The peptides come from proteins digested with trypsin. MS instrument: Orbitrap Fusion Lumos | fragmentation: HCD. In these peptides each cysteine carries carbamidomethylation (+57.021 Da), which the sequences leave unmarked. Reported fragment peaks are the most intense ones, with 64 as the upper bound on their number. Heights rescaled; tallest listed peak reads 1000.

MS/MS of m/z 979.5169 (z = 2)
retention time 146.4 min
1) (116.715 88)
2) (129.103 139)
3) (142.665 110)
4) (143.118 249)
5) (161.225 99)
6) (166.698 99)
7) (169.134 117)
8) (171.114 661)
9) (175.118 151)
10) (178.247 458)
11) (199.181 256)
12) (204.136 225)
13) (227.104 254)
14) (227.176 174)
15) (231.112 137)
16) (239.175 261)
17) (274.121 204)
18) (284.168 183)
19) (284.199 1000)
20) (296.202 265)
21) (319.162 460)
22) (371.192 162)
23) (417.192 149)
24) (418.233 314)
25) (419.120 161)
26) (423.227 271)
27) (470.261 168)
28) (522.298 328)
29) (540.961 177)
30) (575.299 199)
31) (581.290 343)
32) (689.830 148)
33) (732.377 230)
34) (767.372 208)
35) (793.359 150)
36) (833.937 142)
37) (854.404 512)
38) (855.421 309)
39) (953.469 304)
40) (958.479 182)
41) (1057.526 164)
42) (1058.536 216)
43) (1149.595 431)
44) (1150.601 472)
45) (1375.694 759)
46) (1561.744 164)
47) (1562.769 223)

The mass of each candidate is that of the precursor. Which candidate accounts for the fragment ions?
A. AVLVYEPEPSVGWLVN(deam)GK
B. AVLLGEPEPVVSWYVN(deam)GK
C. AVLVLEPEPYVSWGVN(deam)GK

B (AVLLGEPEPVVSWYVN(deam)GK). Matches among the b and y ions: 5 for A, 13 for B and 5 for C.

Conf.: very high
Peak identities: 204.136 -> y2, 319.162 -> y3, 418.233 -> y4, 581.290 -> y5, 767.372 -> y6, 854.404 -> y7, 953.469 -> y8, 1149.595 -> y10, 575.299 -> y10 2+, 1375.694 -> y12, 1561.744 -> y14, 171.114 -> b2, 284.199 -> b3, 129.103 -> y1-H2O, 143.118 -> a2, 199.181 -> internal-LL-CO, 227.104 -> internal-EP, 227.176 -> internal-LL, 274.121 -> internal-SW, 423.227 -> internal-PEPV, 732.377 -> internal-PVVSWY, 1150.601 -> y10 isotope